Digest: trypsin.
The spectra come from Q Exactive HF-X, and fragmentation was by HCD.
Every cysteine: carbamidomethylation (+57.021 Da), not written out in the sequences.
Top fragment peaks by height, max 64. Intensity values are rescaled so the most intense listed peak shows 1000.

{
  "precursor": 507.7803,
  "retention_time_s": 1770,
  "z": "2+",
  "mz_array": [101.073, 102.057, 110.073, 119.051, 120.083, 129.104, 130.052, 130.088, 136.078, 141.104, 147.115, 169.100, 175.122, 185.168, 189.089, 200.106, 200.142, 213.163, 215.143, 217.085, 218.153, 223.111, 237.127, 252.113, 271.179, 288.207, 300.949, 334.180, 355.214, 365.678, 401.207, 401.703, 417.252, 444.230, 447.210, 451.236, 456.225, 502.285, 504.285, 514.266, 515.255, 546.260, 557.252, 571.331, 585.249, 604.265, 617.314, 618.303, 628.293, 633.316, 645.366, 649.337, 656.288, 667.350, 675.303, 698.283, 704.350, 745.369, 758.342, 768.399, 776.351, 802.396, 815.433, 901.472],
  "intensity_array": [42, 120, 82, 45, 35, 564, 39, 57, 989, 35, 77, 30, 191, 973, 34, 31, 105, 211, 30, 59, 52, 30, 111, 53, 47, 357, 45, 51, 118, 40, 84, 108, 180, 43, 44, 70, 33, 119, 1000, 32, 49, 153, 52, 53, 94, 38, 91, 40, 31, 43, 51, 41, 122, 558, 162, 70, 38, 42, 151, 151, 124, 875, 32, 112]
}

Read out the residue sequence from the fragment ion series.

Charge 2+ and m/z 507.7803 put the neutral mass of the precursor at 1013.546 Da.

y ions, from the C-terminus, starting at water plus a proton (19.018):
y1 147.115: +128.097 = K
y2 218.153: +71.038 = A
y3 355.214: +137.061 = H
y4 502.285: +147.071 = F
y5 617.314: +115.029 = D
y6 745.369: +128.055 = Q
y7 802.396: +57.027 = G
y8 901.472: +99.076 = V
Beyond the last y ion, up to the whole peptide (MH+): 113.08 = L/I

LVGQDFHAK, calculated mass 1013.529 Da, is the peptide that was matched. These steps cannot tell L from I.

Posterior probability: 0.99
Explained peaks:
101.073: imm Q
110.073: imm H
120.083: imm F
129.104: y_1-H2O
130.088: y_1-NH3
147.115: y_1
185.168: a_2
200.142: y_2-H2O
213.163: b_2
218.153: y_2
355.214: y_3
401.703: y_7++
451.236: y_8++
502.285: y_4
617.314: y_5
745.369: y_6
802.396: y_7
901.472: y_8